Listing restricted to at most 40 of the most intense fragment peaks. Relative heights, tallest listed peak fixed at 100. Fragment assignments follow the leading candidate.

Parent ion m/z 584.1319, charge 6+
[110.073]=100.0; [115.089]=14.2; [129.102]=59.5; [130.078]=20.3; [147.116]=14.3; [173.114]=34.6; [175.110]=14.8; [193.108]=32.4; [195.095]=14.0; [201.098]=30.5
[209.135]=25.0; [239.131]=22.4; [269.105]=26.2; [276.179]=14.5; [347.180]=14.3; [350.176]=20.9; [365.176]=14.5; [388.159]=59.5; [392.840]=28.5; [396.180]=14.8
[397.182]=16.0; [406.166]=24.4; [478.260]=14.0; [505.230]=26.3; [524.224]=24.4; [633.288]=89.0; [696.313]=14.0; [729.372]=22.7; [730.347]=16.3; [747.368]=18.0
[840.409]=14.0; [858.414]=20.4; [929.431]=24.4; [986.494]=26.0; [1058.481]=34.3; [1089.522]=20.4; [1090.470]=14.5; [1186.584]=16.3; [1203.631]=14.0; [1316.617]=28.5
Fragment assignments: H immonium = 110.073; y1-H2O = 129.102; y1 = 147.116; b2 = 269.105; b6-NH3++ = 365.176; b3-H2O = 388.159; b3 = 406.166; b4 = 505.230; b5 = 633.288; b9 = 1089.522; y11-NH3 = 1186.584; y11 = 1203.631; b12 = 1316.617
Best candidate: HMHVQIIDDVAGHTLAAASSIEAEVRATEGDKK (good, 90%)
Modifications: none
Elemental formula: C148H243N45O51S
Precursor mass error: -1.4 ppm
Matched intensity: 47%
Backbone bonds with an ion: 8 of 32
Protein match: Large ribosomal subunit protein uL18 (rplR, Q8NSX6)
Residues: 53-85
Taxon: Corynebacterium glutamicum
Neutral mass: 3498.748 Da
Stretches of unproven order: H1-M2, I6-D9, V10-G12, H13-E22, A23-K32

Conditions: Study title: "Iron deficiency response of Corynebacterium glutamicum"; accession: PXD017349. Sample source (organism): Corynebacterium glutamicum ATCC 13032. The study examines how the soil bacterium Corynebacterium glutamicum adjusts its proteome to iron limitation during growth in glucose minimal medium. Wild-type cells were grown with regular (36 µM) or low (1 µM) iron in biological triplicates, with technical replicates, and harvested in late exponential phase. They were analysed by shotgun nanoLC-MS/MS and SWATH-MS quantification. Sample details: strain: ATCC 13032; genotype: wild type; material: cells; medium: glucose minimal medium; time: late exponential phase; treatment: regular iron; dose: 36 µM iron. Proteolysis was carried out with trypsin. The mass spectrometer used for acquisition was TripleTOF 6600.